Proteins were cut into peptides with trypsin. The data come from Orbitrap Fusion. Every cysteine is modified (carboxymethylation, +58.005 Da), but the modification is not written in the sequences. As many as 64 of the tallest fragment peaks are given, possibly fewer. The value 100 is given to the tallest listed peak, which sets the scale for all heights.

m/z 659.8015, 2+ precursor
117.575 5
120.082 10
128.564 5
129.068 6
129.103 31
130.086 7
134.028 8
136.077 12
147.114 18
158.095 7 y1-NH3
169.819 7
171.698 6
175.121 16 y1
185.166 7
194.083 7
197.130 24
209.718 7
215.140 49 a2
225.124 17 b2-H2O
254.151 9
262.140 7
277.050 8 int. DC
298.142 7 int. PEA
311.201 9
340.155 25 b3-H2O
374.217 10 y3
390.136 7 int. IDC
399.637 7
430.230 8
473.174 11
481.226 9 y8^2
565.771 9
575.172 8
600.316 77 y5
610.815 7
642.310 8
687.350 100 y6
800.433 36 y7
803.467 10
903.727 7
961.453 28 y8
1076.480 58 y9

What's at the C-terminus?
R = arginine.

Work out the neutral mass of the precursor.
Computed: 1317.588 Da. Method: (m/z − 1.00728) × 2.

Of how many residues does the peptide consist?
A total of 11 residues.

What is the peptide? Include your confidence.
1. EIDCLSPEAQR, confident

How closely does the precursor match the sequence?
m/z (calc) = 659.8008; error = +1.0 ppm.